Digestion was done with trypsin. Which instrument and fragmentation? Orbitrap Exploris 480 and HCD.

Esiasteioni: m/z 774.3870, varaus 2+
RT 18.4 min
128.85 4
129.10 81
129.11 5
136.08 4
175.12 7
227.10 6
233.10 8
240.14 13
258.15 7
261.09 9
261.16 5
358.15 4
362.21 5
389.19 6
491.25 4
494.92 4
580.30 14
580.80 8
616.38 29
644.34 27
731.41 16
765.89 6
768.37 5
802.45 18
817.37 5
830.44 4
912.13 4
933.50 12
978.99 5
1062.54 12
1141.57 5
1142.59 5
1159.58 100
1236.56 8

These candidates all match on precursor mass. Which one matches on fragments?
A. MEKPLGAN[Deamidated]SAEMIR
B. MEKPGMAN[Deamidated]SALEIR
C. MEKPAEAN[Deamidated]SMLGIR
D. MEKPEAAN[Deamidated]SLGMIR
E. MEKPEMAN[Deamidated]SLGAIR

The answer is E. Looking at matched b and y ions, we get 6 for A, 6 for B, 6 for C, 7 for D and 11 for E.

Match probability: 98%
Matched peaks:
ion	m/z
y11	1159.58
y6	616.38
y12(2+)	644.34
y8	802.45
y7	731.41
y11(2+)	580.30
int. EK-18	240.14
y9	933.50
y10	1062.54
b2	261.09
a2	233.10
int. EK	258.15
y1	175.12
b3	389.19
int. PE	227.10
b7	817.37
y11-18	1141.57
immonium R	129.11
int. PEM	358.15